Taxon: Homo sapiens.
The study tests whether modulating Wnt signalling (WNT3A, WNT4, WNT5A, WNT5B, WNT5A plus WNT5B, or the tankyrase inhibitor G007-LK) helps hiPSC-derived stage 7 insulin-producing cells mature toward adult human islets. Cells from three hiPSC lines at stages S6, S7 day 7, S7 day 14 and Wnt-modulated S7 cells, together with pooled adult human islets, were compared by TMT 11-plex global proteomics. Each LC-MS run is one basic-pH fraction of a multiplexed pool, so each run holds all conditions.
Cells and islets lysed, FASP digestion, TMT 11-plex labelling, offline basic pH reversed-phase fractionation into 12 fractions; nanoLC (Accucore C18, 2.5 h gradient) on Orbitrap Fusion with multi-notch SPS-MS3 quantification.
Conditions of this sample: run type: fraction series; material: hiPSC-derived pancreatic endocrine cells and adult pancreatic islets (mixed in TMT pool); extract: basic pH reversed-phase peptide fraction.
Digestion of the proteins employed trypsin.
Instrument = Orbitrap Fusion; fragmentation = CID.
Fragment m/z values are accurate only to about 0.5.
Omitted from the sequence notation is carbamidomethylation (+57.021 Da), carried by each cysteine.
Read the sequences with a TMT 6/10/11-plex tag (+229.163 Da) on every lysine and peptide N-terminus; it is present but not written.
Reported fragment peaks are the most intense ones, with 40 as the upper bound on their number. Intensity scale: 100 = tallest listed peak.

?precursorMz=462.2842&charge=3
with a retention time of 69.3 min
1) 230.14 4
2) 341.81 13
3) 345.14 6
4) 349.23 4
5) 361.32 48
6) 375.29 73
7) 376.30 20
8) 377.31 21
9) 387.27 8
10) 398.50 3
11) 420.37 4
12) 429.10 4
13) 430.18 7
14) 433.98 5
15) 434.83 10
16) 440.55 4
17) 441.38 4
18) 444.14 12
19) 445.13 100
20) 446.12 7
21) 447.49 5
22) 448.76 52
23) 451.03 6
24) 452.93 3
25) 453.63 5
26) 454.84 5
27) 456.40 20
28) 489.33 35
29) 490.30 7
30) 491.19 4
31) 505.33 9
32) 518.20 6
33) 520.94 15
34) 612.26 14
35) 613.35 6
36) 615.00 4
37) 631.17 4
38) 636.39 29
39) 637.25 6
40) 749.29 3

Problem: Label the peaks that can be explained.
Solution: b5^2 (375.29), b6^2 (448.76), y2 (489.33), y3 (636.39), p-H2O^3 (456.40), y7^2 (520.94), b4 (612.26), b7^2 (505.33), y4^2 (387.27), y2+i (490.30), a2 (430.18), y3+i (637.25), b4+i (613.35), b1 (345.14), b5 (749.29)

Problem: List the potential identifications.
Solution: DLPGHFLK
Confidence in the match: firm

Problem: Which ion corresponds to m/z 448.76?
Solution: The annotation at m/z 448.76 is b6^2, which stands for the first 6 residues (DLPGHF), charge 2+.

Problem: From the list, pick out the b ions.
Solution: b1, b4, b5, b6 and b7.

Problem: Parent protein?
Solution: Zinc finger protein 608 (ZNF608, Q9ULD9), residues 848 to 855.

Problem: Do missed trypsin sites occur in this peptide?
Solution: No missed sites.